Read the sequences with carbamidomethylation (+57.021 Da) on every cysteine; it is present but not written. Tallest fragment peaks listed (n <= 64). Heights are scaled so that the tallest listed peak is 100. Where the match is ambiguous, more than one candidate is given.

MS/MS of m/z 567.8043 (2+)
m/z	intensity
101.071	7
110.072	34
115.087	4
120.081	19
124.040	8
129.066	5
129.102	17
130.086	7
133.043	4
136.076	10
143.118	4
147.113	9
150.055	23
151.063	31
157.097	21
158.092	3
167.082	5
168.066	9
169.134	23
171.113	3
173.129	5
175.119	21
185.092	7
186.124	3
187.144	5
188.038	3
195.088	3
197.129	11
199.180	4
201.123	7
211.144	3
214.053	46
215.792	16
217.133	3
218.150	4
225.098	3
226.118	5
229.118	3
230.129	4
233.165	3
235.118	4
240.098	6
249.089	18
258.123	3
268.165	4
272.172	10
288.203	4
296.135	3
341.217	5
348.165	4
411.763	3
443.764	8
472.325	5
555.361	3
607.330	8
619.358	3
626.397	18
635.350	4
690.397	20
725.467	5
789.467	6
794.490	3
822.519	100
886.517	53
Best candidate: TM[Oxidation]PVAM[Oxidation]ALLR, almost certain
Modified residues: oxidation on M2 and oxidation on M6
Molecular formula: C48H87N13O14S2
Matched intensity: 39%
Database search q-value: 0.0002
Taxon: Homo sapiens
Order taken from the database: T1-M2, A7-L8
What each peak is: 158.092 is y1-NH3, 175.119 is y1, 185.092 is b2-CH4SO, 249.089 is b2, 288.203 is y2, 411.763 is y8-CH4SO 2+, 443.764 is y8 2+, 472.325 is y4, 555.361 is y5-CH4SO, 619.358 is y5, 626.397 is y6-CH4SO, 690.397 is y6, 725.467 is y7-CH4SO, 789.467 is y7, 822.519 is y8-CH4SO, 886.517 is y8

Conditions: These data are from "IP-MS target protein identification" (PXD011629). Proteolysis: trypsin. MS2 fragmentation method: HCD.